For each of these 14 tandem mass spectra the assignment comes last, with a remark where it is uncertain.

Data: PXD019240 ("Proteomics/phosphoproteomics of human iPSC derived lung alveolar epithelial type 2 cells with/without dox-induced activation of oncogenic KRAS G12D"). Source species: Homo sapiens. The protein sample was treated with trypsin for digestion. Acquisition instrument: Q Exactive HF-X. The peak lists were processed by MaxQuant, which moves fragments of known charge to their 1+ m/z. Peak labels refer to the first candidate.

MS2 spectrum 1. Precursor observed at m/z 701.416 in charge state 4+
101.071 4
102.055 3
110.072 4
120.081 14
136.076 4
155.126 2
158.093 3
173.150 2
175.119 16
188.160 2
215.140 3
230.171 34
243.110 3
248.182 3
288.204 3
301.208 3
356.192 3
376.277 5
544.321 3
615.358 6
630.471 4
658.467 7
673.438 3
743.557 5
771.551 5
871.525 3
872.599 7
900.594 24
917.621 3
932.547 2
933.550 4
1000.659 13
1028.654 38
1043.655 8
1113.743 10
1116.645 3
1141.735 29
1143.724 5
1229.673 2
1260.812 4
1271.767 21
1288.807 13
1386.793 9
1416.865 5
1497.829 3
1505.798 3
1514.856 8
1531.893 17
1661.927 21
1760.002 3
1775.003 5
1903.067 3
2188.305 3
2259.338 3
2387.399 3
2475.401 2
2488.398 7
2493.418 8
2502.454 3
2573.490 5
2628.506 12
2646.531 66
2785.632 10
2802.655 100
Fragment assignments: {"imm Q": 101.071, "imm E": 102.055, "imm F": 120.081, "y1-NH3": 158.093, "y1": 175.119, "intact tag": 230.171, "y2": 288.204, "b1": 301.208, "y4": 544.321, "y5": 615.358, "a2": 630.471, "b2": 658.467, "a3": 743.557, "b3": 771.551, "a4": 872.599, "b4": 900.594, "a5": 1000.659, "b5": 1028.654, "y7": 1043.655, "a6": 1113.743, "b6": 1141.735, "a7": 1260.812, "y9": 1271.767, "b7": 1288.807, "y10": 1386.793, "b8": 1416.865, "y11-NH3": 1497.829, "y11": 1514.856, "b9": 1531.893, "y12": 1661.927, "b11": 1760.002, "y13": 1775.003, "y14": 1903.067, "b13": 2188.305, "b14": 2259.338, "b15": 2387.399, "y17": 2502.454, "parent": 2802.655}
Rank 1: [+229.1629]-AK[+229.1629]LEQLFQDEVAK[+229.1629]AQQLR
Certainty: very strong
Modifications: a TMT 6/10/11-plex tag on the N-terminus, a TMT 6/10/11-plex tag on K2 and a TMT 6/10/11-plex tag on K13 | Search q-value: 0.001 | Precursor neutral mass: 2801.635 Da | Stretches of unproven order: E10-V11, A12-K13

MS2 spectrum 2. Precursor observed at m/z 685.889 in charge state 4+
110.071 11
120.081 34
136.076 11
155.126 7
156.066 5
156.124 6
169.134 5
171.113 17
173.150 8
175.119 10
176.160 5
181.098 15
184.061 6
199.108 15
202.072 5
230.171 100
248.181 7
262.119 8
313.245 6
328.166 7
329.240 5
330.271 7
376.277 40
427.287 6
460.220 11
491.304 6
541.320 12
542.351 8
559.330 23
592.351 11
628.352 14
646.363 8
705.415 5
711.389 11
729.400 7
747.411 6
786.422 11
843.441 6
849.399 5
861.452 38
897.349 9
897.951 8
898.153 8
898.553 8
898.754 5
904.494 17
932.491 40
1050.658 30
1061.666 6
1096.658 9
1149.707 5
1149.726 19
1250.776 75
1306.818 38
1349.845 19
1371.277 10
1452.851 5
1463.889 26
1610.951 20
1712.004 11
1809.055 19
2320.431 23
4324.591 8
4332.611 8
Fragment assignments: nothing assigned
Rank 1: unidentified
Precursor neutral mass: 2739.527 Da

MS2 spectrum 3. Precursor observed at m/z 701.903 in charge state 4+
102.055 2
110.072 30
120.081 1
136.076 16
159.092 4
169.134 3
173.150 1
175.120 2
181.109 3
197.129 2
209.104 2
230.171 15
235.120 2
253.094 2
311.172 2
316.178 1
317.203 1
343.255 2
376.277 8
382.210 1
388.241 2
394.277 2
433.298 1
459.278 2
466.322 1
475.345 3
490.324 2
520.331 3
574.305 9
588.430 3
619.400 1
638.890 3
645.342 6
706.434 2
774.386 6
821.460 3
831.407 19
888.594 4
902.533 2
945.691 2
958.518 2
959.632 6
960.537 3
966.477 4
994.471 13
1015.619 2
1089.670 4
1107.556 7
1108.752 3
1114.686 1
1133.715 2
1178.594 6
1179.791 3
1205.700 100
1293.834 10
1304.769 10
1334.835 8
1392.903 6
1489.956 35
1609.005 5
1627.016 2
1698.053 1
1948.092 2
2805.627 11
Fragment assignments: {"imm E": 102.055, "imm H": 110.072, "imm Y": 136.076, "internal PV-CO": 169.134, "internal AH-CO": 181.109, "internal PV": 197.129, "internal AH": 209.104, "intact tag": 230.171, "internal HP": 235.120, "internal PVN": 311.172, "b1": 317.203, "y1": 376.277, "internal PVNA": 382.210, "b2": 388.241, "b3": 459.278, "y2": 475.345, "b4": 574.305, "y3": 588.430, "b5": 645.342, "b6": 774.386, "b7": 831.407, "internal PVNAYK[+229.1629]": 902.533, "y4": 945.691, "a8": 966.477, "b8": 994.471, "b9": 1107.556, "y5": 1108.752, "b10": 1178.594, "y6": 1179.791, "y7": 1293.834, "y8": 1392.903, "y9": 1489.956, "y10": 1627.016, "y11": 1698.053}
Rank 1: [+229.1629]-SAADAEGYLAHPVNAYK[+229.1629]LVK[+229.1629]
Certainty: very strong
Modifications: a TMT 6/10/11-plex tag on the N-terminus, a TMT 6/10/11-plex tag on K17 and a TMT 6/10/11-plex tag on K20 | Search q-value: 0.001 | Precursor neutral mass: 2803.583 Da | Stretches of unproven order: none

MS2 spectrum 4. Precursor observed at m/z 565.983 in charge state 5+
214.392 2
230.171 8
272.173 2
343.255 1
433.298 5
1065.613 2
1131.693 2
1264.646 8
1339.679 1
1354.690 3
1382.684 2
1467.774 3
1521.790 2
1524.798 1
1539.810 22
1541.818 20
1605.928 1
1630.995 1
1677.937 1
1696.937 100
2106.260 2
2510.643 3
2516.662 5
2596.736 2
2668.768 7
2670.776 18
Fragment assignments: {"intact tag": 230.171}
Rank 1: [+229.1629]-ATK[+229.1629]SPAK[+229.1629]PK[+229.1629]AVK[+229.1629]PK[+229.1629]
Certainty: weak
Precursor neutral mass: 2824.879 Da

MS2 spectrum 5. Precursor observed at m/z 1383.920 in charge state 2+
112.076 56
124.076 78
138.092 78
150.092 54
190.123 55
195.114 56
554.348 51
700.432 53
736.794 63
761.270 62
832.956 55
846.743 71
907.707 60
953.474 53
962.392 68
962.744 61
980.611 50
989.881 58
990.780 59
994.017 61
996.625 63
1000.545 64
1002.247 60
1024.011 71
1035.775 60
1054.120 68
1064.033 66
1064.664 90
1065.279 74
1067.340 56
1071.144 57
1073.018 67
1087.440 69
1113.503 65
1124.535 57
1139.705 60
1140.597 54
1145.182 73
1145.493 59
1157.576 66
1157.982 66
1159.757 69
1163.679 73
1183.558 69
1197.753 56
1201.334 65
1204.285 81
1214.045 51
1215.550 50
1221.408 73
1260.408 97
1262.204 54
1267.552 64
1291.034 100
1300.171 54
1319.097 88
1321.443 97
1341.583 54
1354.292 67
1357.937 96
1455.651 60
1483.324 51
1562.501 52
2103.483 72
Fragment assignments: nothing assigned
Rank 1: no confident match
Precursor neutral mass: 2765.825 Da

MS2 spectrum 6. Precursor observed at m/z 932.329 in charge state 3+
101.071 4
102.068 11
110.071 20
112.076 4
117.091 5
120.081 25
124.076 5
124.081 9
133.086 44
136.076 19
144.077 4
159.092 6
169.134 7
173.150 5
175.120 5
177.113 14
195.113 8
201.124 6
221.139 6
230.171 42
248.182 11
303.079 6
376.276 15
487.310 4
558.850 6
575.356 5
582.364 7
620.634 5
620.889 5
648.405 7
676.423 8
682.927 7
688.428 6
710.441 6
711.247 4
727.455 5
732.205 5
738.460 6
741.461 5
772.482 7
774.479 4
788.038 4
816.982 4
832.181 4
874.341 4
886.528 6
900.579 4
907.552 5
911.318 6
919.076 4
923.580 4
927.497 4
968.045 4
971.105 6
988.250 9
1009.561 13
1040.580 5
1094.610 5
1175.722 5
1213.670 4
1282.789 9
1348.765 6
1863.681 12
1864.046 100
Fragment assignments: nothing assigned
Rank 1: unassigned
Precursor neutral mass: 2793.965 Da

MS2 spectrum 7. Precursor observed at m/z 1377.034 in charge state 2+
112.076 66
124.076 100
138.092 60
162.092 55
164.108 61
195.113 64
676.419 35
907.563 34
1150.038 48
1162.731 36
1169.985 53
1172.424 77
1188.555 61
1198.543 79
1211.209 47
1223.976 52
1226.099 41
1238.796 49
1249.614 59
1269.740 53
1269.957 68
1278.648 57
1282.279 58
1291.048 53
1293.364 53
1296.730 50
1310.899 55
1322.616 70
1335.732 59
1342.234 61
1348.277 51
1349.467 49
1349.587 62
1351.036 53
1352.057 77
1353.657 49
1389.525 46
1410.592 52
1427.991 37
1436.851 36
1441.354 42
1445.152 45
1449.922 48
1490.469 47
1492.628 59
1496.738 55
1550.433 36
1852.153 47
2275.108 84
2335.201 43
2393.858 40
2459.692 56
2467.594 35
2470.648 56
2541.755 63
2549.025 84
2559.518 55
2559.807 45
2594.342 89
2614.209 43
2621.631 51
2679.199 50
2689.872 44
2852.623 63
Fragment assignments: nothing assigned
Rank 1: no peptide assigned
Precursor neutral mass: 2752.053 Da

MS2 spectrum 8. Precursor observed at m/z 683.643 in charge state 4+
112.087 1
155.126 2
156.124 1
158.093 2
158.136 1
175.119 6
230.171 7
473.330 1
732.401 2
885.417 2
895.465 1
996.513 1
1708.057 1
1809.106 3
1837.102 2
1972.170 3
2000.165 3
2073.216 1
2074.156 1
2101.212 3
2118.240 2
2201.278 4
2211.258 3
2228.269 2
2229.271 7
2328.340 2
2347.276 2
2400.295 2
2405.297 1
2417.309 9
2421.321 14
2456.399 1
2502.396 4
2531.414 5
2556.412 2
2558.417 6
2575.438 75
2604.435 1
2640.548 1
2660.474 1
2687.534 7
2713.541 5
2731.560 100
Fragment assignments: {"imm R-NH3": 112.087, "y1-NH3": 158.093, "y1": 175.119, "intact tag": 230.171, "b15": 2073.216, "b18": 2456.399, "parent": 2731.560}
Rank 1: [+229.1629]-SFILVRK[+229.1629]ADMADIPGHVFTR
Certainty: weak
Alternative assignments: [+229.1629]-PHFEVGLAVVVQDQLGAAVVALNR (very weak)
More than one peptide fits the precursor and some of the fragments.
Precursor neutral mass: 2730.543 Da

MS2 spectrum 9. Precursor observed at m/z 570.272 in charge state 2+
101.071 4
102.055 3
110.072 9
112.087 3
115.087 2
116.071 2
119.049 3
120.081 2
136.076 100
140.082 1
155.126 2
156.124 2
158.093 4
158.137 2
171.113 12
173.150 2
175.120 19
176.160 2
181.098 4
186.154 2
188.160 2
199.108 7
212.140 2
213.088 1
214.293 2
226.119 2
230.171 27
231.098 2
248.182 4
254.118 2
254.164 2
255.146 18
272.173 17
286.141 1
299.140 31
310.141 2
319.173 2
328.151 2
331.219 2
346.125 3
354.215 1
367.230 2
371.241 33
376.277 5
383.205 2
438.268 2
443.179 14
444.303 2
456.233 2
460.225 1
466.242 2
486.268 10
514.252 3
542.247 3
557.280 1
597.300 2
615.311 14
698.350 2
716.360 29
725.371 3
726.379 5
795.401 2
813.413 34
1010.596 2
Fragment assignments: {"a1": 102.055, "imm R-NH3": 112.087, "y1-NH3": 158.093, "y1": 175.120, "y2-H2O": 254.164, "y2-NH3": 255.146, "y2": 272.173, "a3": 286.141, "y3-NH3": 354.215, "y3": 371.241, "y4": 486.268, "y5-H2O": 597.300, "y5": 615.311}
Rank 1: [+42.0106]-SSPNPEDVPR
Certainty: weak
Precursor neutral mass: 1138.529 Da

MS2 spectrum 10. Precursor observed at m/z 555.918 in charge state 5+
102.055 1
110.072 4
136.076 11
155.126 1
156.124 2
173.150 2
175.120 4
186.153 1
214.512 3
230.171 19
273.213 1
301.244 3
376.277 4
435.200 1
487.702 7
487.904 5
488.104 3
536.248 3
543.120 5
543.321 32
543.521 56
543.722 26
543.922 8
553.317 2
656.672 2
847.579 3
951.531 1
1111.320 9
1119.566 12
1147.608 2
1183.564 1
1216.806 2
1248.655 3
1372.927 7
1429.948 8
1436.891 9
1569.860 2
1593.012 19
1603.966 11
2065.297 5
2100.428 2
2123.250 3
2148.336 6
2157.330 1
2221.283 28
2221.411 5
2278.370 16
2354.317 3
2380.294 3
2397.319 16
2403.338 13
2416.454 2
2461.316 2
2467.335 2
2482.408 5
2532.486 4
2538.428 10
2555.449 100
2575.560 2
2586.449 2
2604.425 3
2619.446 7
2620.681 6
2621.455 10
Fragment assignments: nothing assigned
Rank 1: unknown
Precursor neutral mass: 2774.554 Da

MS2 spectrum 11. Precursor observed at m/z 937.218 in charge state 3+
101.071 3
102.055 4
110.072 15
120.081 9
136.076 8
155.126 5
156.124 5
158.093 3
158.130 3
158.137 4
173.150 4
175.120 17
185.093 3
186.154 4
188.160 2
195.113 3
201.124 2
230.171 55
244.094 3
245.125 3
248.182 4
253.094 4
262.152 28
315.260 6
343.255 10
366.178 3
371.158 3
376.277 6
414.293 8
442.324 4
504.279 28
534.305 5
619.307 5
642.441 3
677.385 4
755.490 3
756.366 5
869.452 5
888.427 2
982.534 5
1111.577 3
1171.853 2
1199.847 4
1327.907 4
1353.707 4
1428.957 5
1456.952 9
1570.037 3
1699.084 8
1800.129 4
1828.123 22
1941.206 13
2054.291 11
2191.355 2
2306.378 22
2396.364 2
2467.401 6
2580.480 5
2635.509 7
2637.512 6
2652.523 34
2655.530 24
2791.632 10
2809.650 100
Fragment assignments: {"imm Q": 101.071, "imm E": 102.055, "imm H": 110.072, "y1-NH3": 158.093, "y1": 175.120, "intact tag": 230.171, "y2-NH3": 245.125, "internal HD": 253.094, "y2": 262.152, "a1": 315.260, "b1": 343.255, "internal LHD": 366.178, "b2": 414.293, "y4": 504.279, "y5": 619.307, "y6": 756.366, "y7": 869.452, "y8": 982.534, "y9": 1111.577, "a5": 1171.853, "b5": 1199.847, "b6": 1327.907, "y11": 1353.707, "a7": 1428.957, "b7": 1456.952, "b8": 1570.037, "b9": 1699.084, "a10": 1800.129, "b10": 1828.123, "b11": 1941.206, "b12": 2054.291, "b13": 2191.355, "b14": 2306.378, "y16": 2396.364, "y17": 2467.401, "parent": 2809.650}
Rank 1: [+229.1629]-LAAK[+229.1629]K[+229.1629]QELEEILHDLESR
Certainty: very strong
Modifications: a TMT 6/10/11-plex tag on the N-terminus, a TMT 6/10/11-plex tag on K4 and a TMT 6/10/11-plex tag on K5 | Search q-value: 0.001 | Precursor neutral mass: 2808.632 Da | Stretches of unproven order: A3-K5, L15-E16

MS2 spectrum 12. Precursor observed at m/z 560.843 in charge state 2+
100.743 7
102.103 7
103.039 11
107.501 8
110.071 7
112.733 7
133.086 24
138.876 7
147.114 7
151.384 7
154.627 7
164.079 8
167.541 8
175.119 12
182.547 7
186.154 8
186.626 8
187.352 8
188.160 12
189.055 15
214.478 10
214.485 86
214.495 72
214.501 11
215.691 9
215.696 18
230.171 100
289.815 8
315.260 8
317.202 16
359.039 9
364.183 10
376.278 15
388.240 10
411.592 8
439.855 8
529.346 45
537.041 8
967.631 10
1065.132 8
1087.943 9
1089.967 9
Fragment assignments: nothing assigned
Rank 1: none found
Precursor neutral mass: 1119.671 Da

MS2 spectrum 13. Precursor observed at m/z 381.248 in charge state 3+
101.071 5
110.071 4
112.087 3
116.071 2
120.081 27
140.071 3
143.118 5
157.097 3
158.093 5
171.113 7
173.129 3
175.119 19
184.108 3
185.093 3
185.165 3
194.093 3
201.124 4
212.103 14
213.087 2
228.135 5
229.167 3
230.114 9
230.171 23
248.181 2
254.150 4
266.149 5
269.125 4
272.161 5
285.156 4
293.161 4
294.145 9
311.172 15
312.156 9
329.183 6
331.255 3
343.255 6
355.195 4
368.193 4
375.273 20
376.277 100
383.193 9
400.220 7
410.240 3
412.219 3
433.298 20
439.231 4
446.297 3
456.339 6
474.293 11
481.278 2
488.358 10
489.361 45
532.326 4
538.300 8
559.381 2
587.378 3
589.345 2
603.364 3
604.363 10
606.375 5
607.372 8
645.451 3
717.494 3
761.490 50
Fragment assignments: nothing assigned
Rank 1: no confident match
Precursor neutral mass: 1140.722 Da

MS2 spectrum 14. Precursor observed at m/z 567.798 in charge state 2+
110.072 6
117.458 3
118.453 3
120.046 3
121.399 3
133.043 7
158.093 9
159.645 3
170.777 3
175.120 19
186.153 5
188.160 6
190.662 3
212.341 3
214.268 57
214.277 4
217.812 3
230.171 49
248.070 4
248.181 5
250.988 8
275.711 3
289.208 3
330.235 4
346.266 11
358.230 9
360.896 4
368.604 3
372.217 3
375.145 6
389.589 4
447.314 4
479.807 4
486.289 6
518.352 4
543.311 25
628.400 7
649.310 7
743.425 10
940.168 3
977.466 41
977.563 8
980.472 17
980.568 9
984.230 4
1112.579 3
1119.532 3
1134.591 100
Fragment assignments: {"imm C(cam)": 133.043, "y1-NH3": 158.093, "y1": 175.120, "intact tag": 230.171, "a2": 330.235, "b2": 358.230, "y3-NH3": 375.145, "b3": 486.289, "b4": 543.311, "y6": 649.310, "b6": 743.425, "parent": 1134.591}
Rank 1: [+229.1629]-GAQGISC[+57.0215]GR
Certainty: moderate
Precursor neutral mass: 1133.581 Da